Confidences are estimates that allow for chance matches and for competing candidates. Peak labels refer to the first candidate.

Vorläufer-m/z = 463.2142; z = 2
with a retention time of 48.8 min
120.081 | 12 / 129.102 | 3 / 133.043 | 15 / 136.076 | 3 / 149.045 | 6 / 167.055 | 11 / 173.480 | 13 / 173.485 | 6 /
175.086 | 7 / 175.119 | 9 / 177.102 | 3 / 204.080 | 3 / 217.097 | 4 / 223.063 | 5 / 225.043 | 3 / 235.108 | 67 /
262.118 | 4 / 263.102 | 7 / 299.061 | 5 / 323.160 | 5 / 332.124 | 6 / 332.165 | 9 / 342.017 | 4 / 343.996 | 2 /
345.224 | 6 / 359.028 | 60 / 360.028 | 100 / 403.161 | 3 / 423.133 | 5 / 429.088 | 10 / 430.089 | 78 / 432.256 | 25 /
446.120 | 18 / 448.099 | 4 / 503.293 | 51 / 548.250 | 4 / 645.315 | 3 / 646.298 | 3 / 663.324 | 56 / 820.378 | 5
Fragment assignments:
Imm-F 120.081
Imm-C(cam) 133.043
y1 175.119
a2 235.108
b2 263.102
y6-H2O++ 323.160
y6++ 332.165
y3 345.224
b3 423.133
y4 432.256
y5 503.293
y6-H2O 645.315
y6-NH3 646.298
y6 663.324
Possible peptides:
1. DFC[+57.0215]ASGLR (prob. 99%)
Modifications: carbamidomethylation on C3
Formula: C38H60N12O13S
Precursor mass error: +1.6 ppm
Backbone bonds with an ion: 5 of 7
Observed mass: 924.414 Da

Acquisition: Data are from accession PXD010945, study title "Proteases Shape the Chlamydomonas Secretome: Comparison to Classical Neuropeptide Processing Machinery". The sample material stems from Chlamydomonas reinhardtii. Recorded for this sample: material: soluble secretome of mating gametes; extract: SDS-PAGE gel slice, tryptic digest. Proteolytic enzyme: trypsin. Mass spectrometer: Orbitrap Fusion. Fragmentation method: HCD.